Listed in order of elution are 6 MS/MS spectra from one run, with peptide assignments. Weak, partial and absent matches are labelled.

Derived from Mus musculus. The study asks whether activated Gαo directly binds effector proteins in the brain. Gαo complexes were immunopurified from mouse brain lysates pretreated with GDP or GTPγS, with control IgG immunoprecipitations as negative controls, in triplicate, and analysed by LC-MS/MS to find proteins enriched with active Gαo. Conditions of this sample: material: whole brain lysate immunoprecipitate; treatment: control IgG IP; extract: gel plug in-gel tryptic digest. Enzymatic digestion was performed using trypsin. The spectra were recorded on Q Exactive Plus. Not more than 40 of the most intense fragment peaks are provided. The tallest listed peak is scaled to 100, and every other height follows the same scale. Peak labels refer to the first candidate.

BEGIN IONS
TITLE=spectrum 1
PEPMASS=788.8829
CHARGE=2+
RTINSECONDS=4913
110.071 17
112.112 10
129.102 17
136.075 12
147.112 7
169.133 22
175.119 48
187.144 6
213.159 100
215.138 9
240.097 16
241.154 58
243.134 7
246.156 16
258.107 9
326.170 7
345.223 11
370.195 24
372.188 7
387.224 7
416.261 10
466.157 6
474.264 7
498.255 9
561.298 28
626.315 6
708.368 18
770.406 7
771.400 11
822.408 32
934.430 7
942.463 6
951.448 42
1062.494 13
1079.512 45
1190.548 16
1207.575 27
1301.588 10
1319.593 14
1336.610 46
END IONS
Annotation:
- 175.119: y1
- 213.159: a2
- 215.138: int. LE-28
- 240.097: int. EQ-18
- 241.154: b2
- 243.134: int. LE
- 246.156: y2
- 258.107: int. EQ
- 345.223: y3
- 370.195: b3
- 474.264: y4
- 498.255: b4
- 561.298: y5
- 626.315: b5
- 708.368: y6
- 822.408: y7
- 934.430: y8-17
- 951.448: y8
- 1062.494: y9-17
- 1079.512: y9
- 1190.548: y10-17
- 1207.575: y10
- 1319.593: y11-17
- 1336.610: y11
Leading candidate: (+26)-TLEQQENFSEVAR
Estimated probability: 70%
Alternatives: something else (prob. 30%)

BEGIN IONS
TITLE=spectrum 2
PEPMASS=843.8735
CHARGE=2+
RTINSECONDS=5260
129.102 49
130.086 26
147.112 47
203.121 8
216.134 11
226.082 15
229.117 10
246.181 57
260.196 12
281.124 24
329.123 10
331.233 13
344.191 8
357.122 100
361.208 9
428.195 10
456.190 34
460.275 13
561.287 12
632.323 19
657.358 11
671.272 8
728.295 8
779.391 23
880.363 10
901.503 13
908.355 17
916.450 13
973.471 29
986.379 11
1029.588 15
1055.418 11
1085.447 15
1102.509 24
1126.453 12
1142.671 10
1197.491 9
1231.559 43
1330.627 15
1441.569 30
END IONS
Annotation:
- 129.102: y1-18
- 130.086: y1-17
- 147.112: y1
- 226.082: b3
- 229.117: int. VE
- 246.181: y2
- 357.122: b4
- 361.208: y3
- 428.195: a5
- 456.190: b5
- 561.287: y5
- 632.323: y6
- 779.391: y7
- 880.363: a9
- 908.355: b9
- 916.450: y8
- 973.471: y9
- 1055.418: b10
- 1102.509: y10
- 1126.453: b11
- 1197.491: b12
- 1231.559: y11
- 1330.627: y12
- 1441.569: b14
Leading candidate: GN(-nh3)AMVEEGHFAAEDVK
Estimated probability: 70%
Alternatives: something else (prob. 30%)

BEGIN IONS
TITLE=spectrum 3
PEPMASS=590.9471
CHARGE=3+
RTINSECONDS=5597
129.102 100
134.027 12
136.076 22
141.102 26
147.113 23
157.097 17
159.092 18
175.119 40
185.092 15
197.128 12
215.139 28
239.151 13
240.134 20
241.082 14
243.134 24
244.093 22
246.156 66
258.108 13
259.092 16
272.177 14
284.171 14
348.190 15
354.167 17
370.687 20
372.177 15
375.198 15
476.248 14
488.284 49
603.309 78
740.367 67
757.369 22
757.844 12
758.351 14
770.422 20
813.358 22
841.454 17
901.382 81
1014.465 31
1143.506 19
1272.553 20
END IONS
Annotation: none made
Leading candidate: unassigned

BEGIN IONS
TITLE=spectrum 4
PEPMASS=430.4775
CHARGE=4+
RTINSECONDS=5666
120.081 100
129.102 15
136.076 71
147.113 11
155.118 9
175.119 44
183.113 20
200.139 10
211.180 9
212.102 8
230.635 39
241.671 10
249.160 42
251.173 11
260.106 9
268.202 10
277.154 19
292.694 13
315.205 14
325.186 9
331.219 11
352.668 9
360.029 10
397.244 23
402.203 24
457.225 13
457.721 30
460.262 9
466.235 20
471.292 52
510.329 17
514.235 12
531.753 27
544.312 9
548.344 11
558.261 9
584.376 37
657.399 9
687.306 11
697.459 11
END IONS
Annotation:
- 120.081: immonium F
- 175.119: y1
- 230.635: y3(2+)
- 251.173: b2-17
- 260.106: int. MQ
- 268.202: b2
- 331.219: y2
- 352.668: y5(2+)
- 397.244: b3
- 402.203: y6(2+)
- 457.225: y7-18(2+)
- 457.721: y7-17(2+)
- 460.262: y3
- 466.235: y7(2+)
- 510.329: b4
- 531.753: y8(2+)
- 558.261: y4-17
- 657.399: b5
- 687.306: y5-17
Leading candidate: (+26)-LKEIFMQVEDERR
Estimated probability: 90%
Alternatives: none

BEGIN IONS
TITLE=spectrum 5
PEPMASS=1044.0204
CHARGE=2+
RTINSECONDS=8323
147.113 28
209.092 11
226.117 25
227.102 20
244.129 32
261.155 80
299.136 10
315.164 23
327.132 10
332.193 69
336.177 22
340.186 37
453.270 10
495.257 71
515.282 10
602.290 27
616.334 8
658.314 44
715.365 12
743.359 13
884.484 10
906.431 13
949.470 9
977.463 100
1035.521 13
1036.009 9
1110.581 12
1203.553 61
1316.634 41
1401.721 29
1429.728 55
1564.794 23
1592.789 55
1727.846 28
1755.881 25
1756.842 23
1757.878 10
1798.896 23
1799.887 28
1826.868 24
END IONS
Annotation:
- 147.113: y1
- 209.092: int. PE-18
- 227.102: int. PE
- 244.129: y2-17
- 261.155: y2
- 299.136: int. YY-28
- 315.164: y3-17
- 327.132: int. YY
- 332.193: y3
- 336.177: b2
- 340.186: int. PEL
- 453.270: int. PELL
- 495.257: y4
- 602.290: b9(2+)
- 616.334: int. PELLY
- 658.314: y5
- 715.365: b11(2+)
- 743.359: b5
- 884.484: y7
- 906.431: b6
- 949.470: a7
- 977.463: b7
- 1035.521: parent-17(2+)
- 1110.581: y9
- 1203.553: b9
- 1316.634: b10
- 1401.721: a11
- 1429.728: b11
- 1564.794: a12
- 1592.789: b12
- 1798.896: a14
- 1799.887: a14 iso1
- 1826.868: b14
Leading candidate: (ac)-RHPYFYAPELLYYANK
Estimated probability: 80%
Alternatives: something else (prob. 20%)

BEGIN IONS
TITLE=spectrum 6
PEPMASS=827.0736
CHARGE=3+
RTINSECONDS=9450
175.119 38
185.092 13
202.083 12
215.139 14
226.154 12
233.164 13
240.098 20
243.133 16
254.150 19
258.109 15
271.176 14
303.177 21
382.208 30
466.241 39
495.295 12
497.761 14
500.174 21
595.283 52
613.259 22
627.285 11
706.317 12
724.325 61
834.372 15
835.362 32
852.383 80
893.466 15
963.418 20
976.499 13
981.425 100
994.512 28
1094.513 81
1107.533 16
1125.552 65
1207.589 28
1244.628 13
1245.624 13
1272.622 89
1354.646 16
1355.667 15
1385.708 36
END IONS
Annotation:
- 175.119: y1
- 215.139: int. LE-28
- 240.098: int. EQ-18
- 243.133: int. LE
- 258.109: int. EQ
- 303.177: y2
- 466.241: y3
- 595.283: y4
- 706.317: y5-18
- 724.325: y5
- 834.372: y6-18
- 835.362: y6-17
- 852.383: y6
- 963.418: y7-18
- 981.425: y7
- 1094.513: y8
- 1385.708: b11
Leading candidate: (+26)-LQQLFNHTMFVLEQEEYQR
Estimated probability: 35%
Alternatives: something else (prob. 65%)